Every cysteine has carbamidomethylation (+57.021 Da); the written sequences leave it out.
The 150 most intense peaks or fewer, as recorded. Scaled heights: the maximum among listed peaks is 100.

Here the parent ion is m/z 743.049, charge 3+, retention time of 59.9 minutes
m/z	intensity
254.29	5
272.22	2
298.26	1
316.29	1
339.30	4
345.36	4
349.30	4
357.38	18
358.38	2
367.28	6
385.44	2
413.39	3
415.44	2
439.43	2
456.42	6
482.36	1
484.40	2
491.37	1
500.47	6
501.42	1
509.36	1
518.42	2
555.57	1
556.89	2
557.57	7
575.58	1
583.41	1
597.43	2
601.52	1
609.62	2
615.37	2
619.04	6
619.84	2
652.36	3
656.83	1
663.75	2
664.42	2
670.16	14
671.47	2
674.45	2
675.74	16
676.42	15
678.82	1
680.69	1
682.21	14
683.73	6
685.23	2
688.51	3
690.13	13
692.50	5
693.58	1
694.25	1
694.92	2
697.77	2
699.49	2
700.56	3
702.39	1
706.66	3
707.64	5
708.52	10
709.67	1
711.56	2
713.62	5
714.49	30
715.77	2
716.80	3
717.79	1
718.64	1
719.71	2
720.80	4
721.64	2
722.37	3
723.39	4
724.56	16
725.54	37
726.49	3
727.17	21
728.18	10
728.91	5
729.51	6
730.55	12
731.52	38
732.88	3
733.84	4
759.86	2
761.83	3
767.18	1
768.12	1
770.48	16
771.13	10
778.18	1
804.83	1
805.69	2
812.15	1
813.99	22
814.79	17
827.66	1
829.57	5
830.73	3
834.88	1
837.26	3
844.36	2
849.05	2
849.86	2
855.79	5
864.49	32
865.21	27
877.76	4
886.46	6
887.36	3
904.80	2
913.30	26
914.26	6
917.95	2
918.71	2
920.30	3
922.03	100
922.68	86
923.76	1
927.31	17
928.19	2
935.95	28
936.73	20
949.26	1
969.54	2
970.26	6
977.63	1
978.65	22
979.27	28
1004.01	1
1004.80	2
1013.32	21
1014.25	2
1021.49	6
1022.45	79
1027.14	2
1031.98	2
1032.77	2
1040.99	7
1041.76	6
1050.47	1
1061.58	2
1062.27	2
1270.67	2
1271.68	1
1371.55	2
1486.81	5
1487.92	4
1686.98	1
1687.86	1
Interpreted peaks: y(17)++ 922.03, y(19)++ 1022.45, y(16)++ 864.49, y(17)-H2O++ or y(17)-NH3++ 913.30, y(15)++ 813.99, y(18)++ 978.65, y(13)++ 727.17, y(14)++ 770.48, b(7)-H2O+ 670.16, y(11)++ 619.04, b(4)-H2O+ 367.28
Best match: SPSIDTSSSESNSLHHVVPIK(+6)
Match confidence: high, 99%
Not ruled out: n/a
Modified residues: a heavy SILAC label on K21 | Monoisotopic mass: 2226.1224 Da | Cleavages seen: 8 of 20 | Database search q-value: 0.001 | Neutral mass: 2226.125 Da

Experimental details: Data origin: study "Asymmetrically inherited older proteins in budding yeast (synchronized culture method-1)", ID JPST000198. The sample material stems from Saccharomyces cerevisiae. Experimental condition: material: mother cells; treatment: alpha-factor synchronization; time: one cell cycle after G1 release; fraction: fraction 13. The peptides result from digestion with trypsin. Mass spectrometer used: LTQ Orbitrap. Expect fragment mass errors of up to 0.5 m/z.